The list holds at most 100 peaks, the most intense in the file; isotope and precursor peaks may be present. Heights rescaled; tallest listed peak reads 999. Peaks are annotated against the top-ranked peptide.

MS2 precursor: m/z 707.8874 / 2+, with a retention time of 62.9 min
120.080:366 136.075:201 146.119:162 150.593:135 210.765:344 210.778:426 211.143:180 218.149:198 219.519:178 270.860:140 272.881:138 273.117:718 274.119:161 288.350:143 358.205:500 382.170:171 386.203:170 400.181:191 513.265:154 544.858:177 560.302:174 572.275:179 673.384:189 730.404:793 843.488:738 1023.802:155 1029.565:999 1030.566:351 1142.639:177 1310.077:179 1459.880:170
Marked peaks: 218.149: y2 +AK, 560.302: y5 +NDI, 673.384: y6 +L, 730.404: y7 +G, 843.488: y8 +L, 1029.565: y9 +W, 1142.639: y10 +I, 273.117: b3 +ASN, 386.203: b4 +I, 572.275: b5 +W, 358.205: a4, 400.181: int. GLND, 274.119: b3 iso1, 1030.566: y9 iso1
Peptide matches:
1. ASNIWLGLNDIAK (0.99)
Chemical formula: C64H103N17O19
Bonds covered: 7 of 12
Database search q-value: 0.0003
Protein: Uncharacterized protein LOC116296722 (LOC116296722, A0A6P8HZ03)

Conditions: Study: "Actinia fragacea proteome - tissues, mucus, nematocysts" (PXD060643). The sample derives from Actinia fragacea. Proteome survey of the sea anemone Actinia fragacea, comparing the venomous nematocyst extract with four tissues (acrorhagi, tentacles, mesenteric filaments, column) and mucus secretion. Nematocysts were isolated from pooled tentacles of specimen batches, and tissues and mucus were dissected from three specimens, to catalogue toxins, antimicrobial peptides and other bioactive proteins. Recorded for this sample: extract: SDT buffer protein extract, trypsin digest. Digestion was done with trypsin. MS/MS acquired on Q Exactive HF.